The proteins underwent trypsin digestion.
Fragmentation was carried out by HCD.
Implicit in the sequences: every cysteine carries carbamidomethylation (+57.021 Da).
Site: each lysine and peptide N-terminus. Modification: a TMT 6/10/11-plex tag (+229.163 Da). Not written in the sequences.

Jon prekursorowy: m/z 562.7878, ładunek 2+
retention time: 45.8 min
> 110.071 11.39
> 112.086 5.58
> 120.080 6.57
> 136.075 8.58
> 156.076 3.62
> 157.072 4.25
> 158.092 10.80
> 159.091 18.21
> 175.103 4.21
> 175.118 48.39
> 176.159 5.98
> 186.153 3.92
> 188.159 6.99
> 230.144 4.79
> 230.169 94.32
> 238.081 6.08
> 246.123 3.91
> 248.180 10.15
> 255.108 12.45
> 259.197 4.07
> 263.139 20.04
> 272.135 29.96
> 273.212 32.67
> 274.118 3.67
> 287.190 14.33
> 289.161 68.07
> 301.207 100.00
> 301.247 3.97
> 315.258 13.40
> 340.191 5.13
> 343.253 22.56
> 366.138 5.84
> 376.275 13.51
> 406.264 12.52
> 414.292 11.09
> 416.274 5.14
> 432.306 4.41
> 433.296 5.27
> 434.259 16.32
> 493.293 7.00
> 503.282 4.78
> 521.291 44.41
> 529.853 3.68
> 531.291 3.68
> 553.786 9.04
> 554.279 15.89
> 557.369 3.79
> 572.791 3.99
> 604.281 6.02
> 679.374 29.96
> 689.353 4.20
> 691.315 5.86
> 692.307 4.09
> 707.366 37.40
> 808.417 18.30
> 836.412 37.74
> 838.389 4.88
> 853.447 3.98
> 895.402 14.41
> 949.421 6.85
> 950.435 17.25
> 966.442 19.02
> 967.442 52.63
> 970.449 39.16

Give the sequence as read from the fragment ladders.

With a charge of 2+, the precursor at m/z 562.7878 amounts to 1123.561 Da as a neutral molecule.

y fragments, read from the C-terminus, starting with one water and one proton (19.018):
y1 175.118: +156.100 = R
y2 289.161: +114.043 = N
y4 604.281: +315.120 = a mass that would fit E + W
y5 691.315: +87.034 = S
y6 838.389: +147.074 = F
Subtracting the last y ion from MH+: 286.18 = G with the terminal +229.16

Here is the b series, read from the N-terminus and starting from a proton (1.007):
b1 287.190: +286.183 = G with the terminal +229.16
b2 434.259: +147.069 = F
b3 521.291: +87.032 = S
b4 707.366: +186.075 = W
b5 836.412: +129.046 = E
Final b -> MH+ less water: 270.15 = a mass that would fit N + R

The match is GFSWENR (calculated mass 1123.561 Da).

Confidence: secure
Fragment assignments: 230.169: cleaved tag, 289.161: y2, 175.118: y1, 521.291: b3, 836.412: b5, 707.366: b4, 272.135: y2-NH3, 679.374: a4, 808.417: a5, 159.091: Imm-W, 434.259: b2, 287.190: b1, 406.264: a2, 158.092: y1-NH3, 553.786: parent-H2O++, 493.293: a3, 120.080: Imm-F, 604.281: y4, 691.315: y5, 112.086: Imm-R-NH3, 838.389: y6, 503.282: b3-H2O, 689.353: b4-H2O, 259.197: a1